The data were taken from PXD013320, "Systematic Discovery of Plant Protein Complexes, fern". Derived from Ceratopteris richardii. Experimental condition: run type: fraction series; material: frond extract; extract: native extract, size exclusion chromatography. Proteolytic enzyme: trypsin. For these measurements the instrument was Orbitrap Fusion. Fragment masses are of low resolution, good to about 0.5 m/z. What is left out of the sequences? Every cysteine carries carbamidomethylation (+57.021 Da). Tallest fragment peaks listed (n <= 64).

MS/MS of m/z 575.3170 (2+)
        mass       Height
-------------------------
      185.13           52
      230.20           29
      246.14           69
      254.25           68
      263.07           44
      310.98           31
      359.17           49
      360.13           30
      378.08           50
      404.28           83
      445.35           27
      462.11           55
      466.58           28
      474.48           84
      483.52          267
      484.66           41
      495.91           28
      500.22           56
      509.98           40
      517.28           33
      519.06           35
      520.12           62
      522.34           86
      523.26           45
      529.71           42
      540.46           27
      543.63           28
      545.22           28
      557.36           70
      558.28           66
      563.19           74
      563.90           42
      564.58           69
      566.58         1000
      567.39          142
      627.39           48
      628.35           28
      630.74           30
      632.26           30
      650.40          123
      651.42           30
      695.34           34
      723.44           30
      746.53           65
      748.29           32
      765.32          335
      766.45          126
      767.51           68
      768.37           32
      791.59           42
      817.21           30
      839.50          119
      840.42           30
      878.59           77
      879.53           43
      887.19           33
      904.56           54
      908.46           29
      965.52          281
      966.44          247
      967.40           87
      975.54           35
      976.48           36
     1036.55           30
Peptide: LASLDQYIAR - 99%
Mass error: +0.4 ppm; Bonds covered: 8 of 9; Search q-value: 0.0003; Source protein: Endoplasmin homolog (KP509_32G055000, A0A8T2QTH4); Location: 542-551; Organism: Ceratopteris richardii; Neutral mass: 1148.619 Da; Residues whose order the peaks leave open: S3-L4
Explained peaks:
  566.58 p-18^2+
  765.32 y6
  965.52 y8
  483.52 y8^2+
  766.45 y6 isotope
  650.40 y5
  522.34 y4
  474.48 y8-18^2+
  246.14 y2
  254.25 b3-18
  500.22 b5
  904.56 b8
  185.13 b2
  359.17 y3
  975.54 b9
  651.42 y5 isotope
  1036.55 y9
  628.35 b6